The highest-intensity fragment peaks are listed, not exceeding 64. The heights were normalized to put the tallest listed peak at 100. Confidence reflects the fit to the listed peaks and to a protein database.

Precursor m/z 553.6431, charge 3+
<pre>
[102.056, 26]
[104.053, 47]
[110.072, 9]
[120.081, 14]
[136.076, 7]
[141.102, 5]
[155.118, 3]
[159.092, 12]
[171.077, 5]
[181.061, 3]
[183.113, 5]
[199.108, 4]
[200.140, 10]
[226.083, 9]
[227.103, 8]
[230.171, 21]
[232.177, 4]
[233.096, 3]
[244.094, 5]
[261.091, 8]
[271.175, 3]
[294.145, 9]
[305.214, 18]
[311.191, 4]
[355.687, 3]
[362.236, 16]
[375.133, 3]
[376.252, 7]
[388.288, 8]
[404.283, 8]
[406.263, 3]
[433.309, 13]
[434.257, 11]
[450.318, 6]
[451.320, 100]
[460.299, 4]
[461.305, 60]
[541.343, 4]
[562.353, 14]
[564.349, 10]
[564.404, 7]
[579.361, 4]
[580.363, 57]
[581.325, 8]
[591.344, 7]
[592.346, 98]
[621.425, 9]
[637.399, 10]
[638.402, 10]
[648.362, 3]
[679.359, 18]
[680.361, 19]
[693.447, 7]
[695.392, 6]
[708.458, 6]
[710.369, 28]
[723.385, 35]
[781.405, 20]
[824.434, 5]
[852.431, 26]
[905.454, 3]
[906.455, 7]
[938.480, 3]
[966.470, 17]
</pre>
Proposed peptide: [TMTpro]-GVMMENIEK[TMTpro]
Conf.: confident, 99%
Mass error: +2.8 ppm | Intensity explained: 64% | Measured neutral mass: 1657.907 Da | Order taken from the database: none
Ions assigned: E immonium = 102.06, M immonium = 104.05, EN-H2O internal = 226.08, ME-CO internal = 233.10, EN internal = 244.09, ME internal = 261.09, intact tag = 305.21, b1 = 362.24, MEN internal = 375.13, a2 = 433.31, y1 = 451.32, b2 = 461.31, y2-H2O = 562.35, a3 = 564.35, y2 = 580.36, b3 = 592.35, y3 = 693.45, a4 = 695.39, b4 = 723.39, a5 = 824.43, b5 = 852.43, a6 = 938.48, b6 = 966.47
Likely interfering peptide: [TMTpro]-EFEAATSGLK[TMTpro] (3+), giving y2 = 564.40, b2 = 581.33, y3 = 621.43, y4 = 708.46, b3 = 710.37, b4 = 781.41

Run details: The sample is from Arabidopsis thaliana. Recorded for this sample: material: seedlings; medium: MS solid medium. The proteins were cleaved with trypsin. The instrument in this experiment was Q Exactive HF; ions were fragmented by HCD.